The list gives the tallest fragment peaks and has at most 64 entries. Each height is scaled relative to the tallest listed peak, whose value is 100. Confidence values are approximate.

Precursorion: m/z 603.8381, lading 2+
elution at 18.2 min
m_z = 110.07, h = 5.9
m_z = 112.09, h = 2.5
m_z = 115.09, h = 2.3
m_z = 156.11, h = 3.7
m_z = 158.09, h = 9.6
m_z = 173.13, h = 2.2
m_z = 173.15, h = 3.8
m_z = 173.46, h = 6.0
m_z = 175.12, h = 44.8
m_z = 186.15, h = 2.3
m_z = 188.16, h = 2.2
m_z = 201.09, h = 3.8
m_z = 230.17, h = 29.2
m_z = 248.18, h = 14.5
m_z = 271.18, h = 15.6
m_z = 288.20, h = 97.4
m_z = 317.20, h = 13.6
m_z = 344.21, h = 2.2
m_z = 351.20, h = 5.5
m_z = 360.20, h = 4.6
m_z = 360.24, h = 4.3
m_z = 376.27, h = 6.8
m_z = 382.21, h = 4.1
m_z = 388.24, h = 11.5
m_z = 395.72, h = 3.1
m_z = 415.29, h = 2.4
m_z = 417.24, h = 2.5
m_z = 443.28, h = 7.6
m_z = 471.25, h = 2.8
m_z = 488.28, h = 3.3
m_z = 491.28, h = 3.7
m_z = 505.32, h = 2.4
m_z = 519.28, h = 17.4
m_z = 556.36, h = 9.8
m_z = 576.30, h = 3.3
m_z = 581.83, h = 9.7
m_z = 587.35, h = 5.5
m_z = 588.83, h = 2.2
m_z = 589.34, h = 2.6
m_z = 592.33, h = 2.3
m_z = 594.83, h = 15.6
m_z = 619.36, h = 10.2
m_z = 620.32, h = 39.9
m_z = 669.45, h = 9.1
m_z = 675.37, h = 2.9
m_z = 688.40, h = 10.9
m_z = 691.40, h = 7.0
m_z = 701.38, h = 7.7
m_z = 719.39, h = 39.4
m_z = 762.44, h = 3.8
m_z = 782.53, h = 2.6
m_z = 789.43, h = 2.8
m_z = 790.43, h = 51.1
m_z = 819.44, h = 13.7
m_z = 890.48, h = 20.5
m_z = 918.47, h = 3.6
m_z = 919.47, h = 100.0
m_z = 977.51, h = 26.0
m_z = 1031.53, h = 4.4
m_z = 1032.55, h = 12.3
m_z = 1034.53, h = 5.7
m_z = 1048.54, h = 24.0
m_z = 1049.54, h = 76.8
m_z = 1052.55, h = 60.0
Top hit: [+229.1629]-SAMTVAELR
Confidence: 99%
Close rivals: none found
Chemical formula: C48[13C]4H92N13[15N]O16S
Explained intensity: 64%
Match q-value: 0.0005
Observed mass: 1205.662 Da
Residues whose order the peaks leave open: none
What each peak is:
m_z = 110.07, h = 5.9, label = unassigned
m_z = 112.09, h = 2.5, label = imm. R-NH3
m_z = 115.09, h = 2.3, label = unassigned
m_z = 156.11, h = 3.7, label = unassigned
m_z = 158.09, h = 9.6, label = y1-NH3
m_z = 173.13, h = 2.2, label = unassigned
m_z = 173.15, h = 3.8, label = unassigned
m_z = 173.46, h = 6.0, label = unassigned
m_z = 175.12, h = 44.8, label = y1
m_z = 186.15, h = 2.3, label = unassigned
m_z = 188.16, h = 2.2, label = unassigned
m_z = 201.09, h = 3.8, label = internal AE
m_z = 230.17, h = 29.2, label = tag ion
m_z = 248.18, h = 14.5, label = unassigned
m_z = 271.18, h = 15.6, label = y2-NH3
m_z = 288.20, h = 97.4, label = y2
m_z = 317.20, h = 13.6, label = b1
m_z = 344.21, h = 2.2, label = unassigned
m_z = 351.20, h = 5.5, label = unassigned
m_z = 360.20, h = 4.6, label = unassigned
m_z = 360.24, h = 4.3, label = a2
m_z = 376.27, h = 6.8, label = unassigned
m_z = 382.21, h = 4.1, label = unassigned
m_z = 388.24, h = 11.5, label = b2
m_z = 395.72, h = 3.1, label = unassigned
m_z = 415.29, h = 2.4, label = unassigned
m_z = 417.24, h = 2.5, label = y3
m_z = 443.28, h = 7.6, label = unassigned
m_z = 471.25, h = 2.8, label = y4-NH3
m_z = 488.28, h = 3.3, label = y4
m_z = 491.28, h = 3.7, label = a3
m_z = 505.32, h = 2.4, label = unassigned
m_z = 519.28, h = 17.4, label = b3
m_z = 556.36, h = 9.8, label = unassigned
m_z = 576.30, h = 3.3, label = unassigned
m_z = 581.83, h = 9.7, label = unassigned
m_z = 587.35, h = 5.5, label = y5
m_z = 588.83, h = 2.2, label = unassigned
m_z = 589.34, h = 2.6, label = unassigned
m_z = 592.33, h = 2.3, label = a4
m_z = 594.83, h = 15.6, label = p-H2O 2+
m_z = 619.36, h = 10.2, label = unassigned
m_z = 620.32, h = 39.9, label = b4
m_z = 669.45, h = 9.1, label = unassigned
m_z = 675.37, h = 2.9, label = unassigned
m_z = 688.40, h = 10.9, label = y6
m_z = 691.40, h = 7.0, label = a5
m_z = 701.38, h = 7.7, label = b5-H2O
m_z = 719.39, h = 39.4, label = b5
m_z = 762.44, h = 3.8, label = a6
m_z = 782.53, h = 2.6, label = unassigned
m_z = 789.43, h = 2.8, label = unassigned
m_z = 790.43, h = 51.1, label = b6
m_z = 819.44, h = 13.7, label = y7
m_z = 890.48, h = 20.5, label = y8
m_z = 918.47, h = 3.6, label = unassigned
m_z = 919.47, h = 100.0, label = b7
m_z = 977.51, h = 26.0, label = unassigned
m_z = 1031.53, h = 4.4, label = unassigned
m_z = 1032.55, h = 12.3, label = b8
m_z = 1034.53, h = 5.7, label = unassigned
m_z = 1048.54, h = 24.0, label = unassigned
m_z = 1049.54, h = 76.8, label = unassigned
m_z = 1052.55, h = 60.0, label = unassigned

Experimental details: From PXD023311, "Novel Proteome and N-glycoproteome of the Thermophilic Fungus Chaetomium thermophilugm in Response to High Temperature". Organism(s): Thermochaetoides thermophila. Conditions of this sample: strain: CGMCC 3.17990; material: mycelium; medium: CCM medium; time: 3 days growth; temperature: 30, 50 and 55 °C mixed in one TMT set; fraction: 5. Proteolysis: trypsin. Precursors were fragmented using HCD; instrument: Q Exactive Plus.